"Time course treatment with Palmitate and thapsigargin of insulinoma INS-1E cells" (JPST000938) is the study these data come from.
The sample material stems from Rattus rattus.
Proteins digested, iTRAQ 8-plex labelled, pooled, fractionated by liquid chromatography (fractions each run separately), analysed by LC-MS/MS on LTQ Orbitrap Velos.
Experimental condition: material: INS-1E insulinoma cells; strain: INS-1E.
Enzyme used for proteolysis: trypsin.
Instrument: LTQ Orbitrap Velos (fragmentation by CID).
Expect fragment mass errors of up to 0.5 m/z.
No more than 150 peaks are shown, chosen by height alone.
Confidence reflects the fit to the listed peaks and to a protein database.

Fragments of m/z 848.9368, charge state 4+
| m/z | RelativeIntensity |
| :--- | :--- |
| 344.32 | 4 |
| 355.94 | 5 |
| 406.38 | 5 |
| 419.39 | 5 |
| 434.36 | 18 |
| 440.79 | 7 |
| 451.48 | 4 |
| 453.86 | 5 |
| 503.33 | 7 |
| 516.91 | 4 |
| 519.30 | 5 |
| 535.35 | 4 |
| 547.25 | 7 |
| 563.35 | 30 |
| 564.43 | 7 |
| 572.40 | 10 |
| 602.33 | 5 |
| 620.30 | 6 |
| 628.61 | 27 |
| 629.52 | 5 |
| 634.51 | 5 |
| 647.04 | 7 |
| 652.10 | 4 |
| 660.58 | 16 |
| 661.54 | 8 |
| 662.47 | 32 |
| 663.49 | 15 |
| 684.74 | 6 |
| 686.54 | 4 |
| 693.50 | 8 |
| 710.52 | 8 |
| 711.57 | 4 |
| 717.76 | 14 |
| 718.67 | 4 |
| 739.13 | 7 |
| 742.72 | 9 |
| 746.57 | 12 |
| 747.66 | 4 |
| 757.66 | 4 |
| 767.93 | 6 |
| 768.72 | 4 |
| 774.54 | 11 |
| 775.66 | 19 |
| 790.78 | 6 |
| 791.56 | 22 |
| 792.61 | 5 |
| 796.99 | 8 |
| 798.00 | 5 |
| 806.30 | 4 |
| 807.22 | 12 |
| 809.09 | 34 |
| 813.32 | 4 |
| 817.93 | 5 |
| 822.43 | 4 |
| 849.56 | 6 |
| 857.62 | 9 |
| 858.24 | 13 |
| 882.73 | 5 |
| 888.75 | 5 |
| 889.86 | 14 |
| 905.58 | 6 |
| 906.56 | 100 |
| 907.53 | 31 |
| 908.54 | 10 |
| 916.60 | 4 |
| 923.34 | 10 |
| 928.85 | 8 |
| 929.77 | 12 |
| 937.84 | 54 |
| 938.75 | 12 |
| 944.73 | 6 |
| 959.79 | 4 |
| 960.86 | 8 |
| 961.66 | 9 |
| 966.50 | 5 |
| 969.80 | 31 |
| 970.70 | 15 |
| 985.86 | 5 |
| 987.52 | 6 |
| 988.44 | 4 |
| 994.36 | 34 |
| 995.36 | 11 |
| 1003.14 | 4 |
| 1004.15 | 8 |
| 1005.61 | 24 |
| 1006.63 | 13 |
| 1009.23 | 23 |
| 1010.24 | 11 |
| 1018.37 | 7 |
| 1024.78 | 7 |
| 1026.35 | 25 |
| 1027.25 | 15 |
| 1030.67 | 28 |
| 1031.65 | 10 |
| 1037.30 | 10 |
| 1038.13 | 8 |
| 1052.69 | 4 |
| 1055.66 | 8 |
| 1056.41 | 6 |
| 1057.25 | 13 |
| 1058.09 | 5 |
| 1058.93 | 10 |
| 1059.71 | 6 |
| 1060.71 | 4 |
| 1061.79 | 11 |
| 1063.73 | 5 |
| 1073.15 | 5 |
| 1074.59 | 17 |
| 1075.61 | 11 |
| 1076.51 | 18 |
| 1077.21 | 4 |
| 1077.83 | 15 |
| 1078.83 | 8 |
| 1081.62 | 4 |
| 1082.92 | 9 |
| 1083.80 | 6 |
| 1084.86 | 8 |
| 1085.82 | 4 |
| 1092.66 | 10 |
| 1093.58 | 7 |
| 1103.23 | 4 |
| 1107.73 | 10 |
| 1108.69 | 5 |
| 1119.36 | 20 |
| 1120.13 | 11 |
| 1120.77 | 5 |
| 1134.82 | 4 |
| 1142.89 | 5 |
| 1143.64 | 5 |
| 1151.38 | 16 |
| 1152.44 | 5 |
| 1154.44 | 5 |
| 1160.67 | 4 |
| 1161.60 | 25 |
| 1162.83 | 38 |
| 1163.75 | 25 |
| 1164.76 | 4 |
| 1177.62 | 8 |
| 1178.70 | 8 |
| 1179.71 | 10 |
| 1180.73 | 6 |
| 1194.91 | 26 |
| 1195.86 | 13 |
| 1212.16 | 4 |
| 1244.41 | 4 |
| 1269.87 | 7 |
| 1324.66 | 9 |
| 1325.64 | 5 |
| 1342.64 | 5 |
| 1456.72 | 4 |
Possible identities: {"[iTRAQ8plex]-EEVEDVSSYLC[Carbamidomethyl]TELDK[iTRAQ8plex]IPM[Oxidation]AQRR": "secure"}
Modifications: an iTRAQ 8-plex tag on the N-terminus, carbamidomethylation on C11, an iTRAQ 8-plex tag on K16 and oxidation on M19; Monoisotopic mass: 3391.7213 Da; Intensity explained: 32%; Protein match: C-Jun-amino-terminal kinase-interacting protein 3 (Mapk8ip3, A6HCY7); Protein positions: 500-522; Neutral mass: 3391.718 Da
Annotated peaks: 774.54 (y6); 660.58 (y8++); 889.86 (y12++); 969.80 (y13++); 1026.35 (y14++); 1107.73 (y15++); 1151.38 (y16++); 1194.91 (y17++); 434.36 (b1); 563.35 (b2); 662.47 (b3); 791.56 (b4); 906.56 (b5); 1005.61 (b6); 1092.66 (b7); 1179.71 (b8); 1342.64 (b9); 1074.59 (b7-H2O); 406.38 (a1); 535.35 (a2); 564.43 (b2 isotope); 663.49 (b3 isotope); 792.61 (b4 isotope); 907.53 (b5 isotope); 1006.63 (b6 isotope); 1075.61 (b7-H2O isotope); 1093.58 (b7 isotope); 1180.73 (b8 isotope)